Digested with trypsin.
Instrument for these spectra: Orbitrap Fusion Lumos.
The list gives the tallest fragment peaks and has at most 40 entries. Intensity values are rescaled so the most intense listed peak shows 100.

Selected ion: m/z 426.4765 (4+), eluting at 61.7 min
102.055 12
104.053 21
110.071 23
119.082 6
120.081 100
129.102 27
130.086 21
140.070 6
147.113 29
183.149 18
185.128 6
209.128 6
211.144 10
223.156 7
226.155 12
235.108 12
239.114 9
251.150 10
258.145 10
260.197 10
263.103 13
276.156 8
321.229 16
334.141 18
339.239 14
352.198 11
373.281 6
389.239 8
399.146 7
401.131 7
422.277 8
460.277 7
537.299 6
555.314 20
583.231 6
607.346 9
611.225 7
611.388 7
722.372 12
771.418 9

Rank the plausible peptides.
- KPITDFETC[+57.0215]THLLK (very high, 99%)

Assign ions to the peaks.
  102.055 Imm-E
  110.071 Imm-H
  120.081 Imm-F
  129.102 y1-H2O
  130.086 y1-NH3
  147.113 y1
  183.149 int. PI-CO
  209.128 b2-NH3
  211.144 int. PI
  223.156 int. HL-CO
  226.155 b2
  235.108 int. DF-CO
  239.114 int. TH
  251.150 int. HL
  260.197 y2
  263.103 int. DF
  321.229 b3-H2O
  339.239 b3
  352.198 int. THL
  373.281 y3
  399.146 int. C[+57.0215]TH
  422.277 b4-H2O
  537.299 b5-H2O
  555.314 b5
  611.388 y5
  771.418 y6
Another precursor seems to contribute: MDFALEK, charge 2, m/z 427.21; its peaks: y2 276.156, y3 389.239, y4 460.277, y5 607.346, y6 722.372